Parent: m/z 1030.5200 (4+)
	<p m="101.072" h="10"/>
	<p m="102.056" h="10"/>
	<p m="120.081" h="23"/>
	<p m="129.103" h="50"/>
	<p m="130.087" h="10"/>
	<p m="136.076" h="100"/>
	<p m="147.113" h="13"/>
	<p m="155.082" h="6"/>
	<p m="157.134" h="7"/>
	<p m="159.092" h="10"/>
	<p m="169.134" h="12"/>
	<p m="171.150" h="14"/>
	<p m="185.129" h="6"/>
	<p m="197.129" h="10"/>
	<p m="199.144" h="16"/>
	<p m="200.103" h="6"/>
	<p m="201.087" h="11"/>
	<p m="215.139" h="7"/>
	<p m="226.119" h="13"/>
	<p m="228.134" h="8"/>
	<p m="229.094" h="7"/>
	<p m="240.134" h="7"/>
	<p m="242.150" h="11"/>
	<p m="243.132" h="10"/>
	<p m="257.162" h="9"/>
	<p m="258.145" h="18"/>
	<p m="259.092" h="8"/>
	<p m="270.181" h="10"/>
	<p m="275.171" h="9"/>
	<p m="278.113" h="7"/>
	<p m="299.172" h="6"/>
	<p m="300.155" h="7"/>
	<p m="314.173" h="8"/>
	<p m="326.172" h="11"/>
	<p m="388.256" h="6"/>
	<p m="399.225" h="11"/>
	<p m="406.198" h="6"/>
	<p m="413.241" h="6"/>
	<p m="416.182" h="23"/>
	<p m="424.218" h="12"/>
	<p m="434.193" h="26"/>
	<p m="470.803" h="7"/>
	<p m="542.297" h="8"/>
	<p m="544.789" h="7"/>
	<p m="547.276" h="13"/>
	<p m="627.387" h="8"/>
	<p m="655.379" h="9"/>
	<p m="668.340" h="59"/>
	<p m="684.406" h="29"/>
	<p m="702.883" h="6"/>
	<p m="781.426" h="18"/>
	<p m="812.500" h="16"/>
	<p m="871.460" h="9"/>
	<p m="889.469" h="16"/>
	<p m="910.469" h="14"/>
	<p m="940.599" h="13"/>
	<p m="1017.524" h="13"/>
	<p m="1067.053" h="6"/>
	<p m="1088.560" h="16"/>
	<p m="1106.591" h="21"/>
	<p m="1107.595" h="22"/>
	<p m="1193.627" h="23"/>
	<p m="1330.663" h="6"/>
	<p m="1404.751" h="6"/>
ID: RDIQRAHRVVAELQAGTC(+57.02)FINNYNVSPVELPFGGYK
Estimated probability: 60%
Ion assignments:
| m/z | ion |
|---|---|
| 147.11 | y1 |
| 424.22 | y4 |
| 668.34 | y6 |
| 781.43 | y7 |
| 910.47 | y8 |
| 1106.59 | y10 |
| 1193.63 | y11 |
| 129.10 | y1-H2O |
| 130.09 | y1-NH3 |
| 544.79 | y10-H2O^2 |
| 270.18 | internal VVA |
| 278.11 | internal GGY |
| 300.16 | internal VAE |
| 314.17 | internal AEL |
| 326.17 | internal PVE |
| 399.23 | internal VVAE |
| 413.24 | internal VAEL |
| 101.07 | immonium Q |
| 102.06 | immonium E |
| 120.08 | immonium F |
| 136.08 | immonium Y |
| 1107.60 | y10+i |

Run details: organism=Homo sapiens. Sample conditions: material: peripheral blood mononuclear cells; treatment: inflammatory stimulation plus dexamethasone; extract: cytoplasmic proteins. Fragmentation | HCD.